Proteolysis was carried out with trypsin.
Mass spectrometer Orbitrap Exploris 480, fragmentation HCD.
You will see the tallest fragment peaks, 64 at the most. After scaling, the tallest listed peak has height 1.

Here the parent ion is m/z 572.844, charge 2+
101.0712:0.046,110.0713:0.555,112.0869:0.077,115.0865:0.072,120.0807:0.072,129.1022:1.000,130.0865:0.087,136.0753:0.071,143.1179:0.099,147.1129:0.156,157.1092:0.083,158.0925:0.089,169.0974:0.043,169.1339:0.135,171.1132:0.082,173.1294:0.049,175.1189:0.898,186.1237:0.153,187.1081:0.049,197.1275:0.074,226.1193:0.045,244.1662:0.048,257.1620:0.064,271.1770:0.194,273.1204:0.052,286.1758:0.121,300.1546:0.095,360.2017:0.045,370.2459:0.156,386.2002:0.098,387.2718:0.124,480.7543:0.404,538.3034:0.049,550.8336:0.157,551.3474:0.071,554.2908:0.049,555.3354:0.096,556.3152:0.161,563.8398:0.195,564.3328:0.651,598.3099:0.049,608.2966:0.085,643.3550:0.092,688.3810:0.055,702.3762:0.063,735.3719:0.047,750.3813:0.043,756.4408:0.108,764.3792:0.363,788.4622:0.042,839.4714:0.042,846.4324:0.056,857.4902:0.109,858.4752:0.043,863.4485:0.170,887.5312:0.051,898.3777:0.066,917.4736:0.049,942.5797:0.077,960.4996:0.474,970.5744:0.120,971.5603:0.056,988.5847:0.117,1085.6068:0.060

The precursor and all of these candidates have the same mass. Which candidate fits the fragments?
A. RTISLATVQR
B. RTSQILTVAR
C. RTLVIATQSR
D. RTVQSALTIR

Choice D (RTVQSALTIR). How many b and y ions does each candidate match? 4 for A, 4 for B, 4 for C and 8 for D.

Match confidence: confident
Identified fragments:
101.0712,immonium Q
112.0869,immonium R-NH3
157.1092,y(1)-H2O
158.0925,y(1)-NH3
175.1189,y(1)
271.1770,y(2)-NH3
286.1758,internal-ALT
563.8398,prec-H2O²⁺
564.3328,prec-NH3²⁺
643.3550,b(6)
756.4408,b(7)
788.4622,y(7)
839.4714,b(8)-H2O
857.4902,b(8)
887.5312,y(8)
942.5797,a(9)
970.5744,b(9)
971.5603,y(9)-NH3
988.5847,y(9)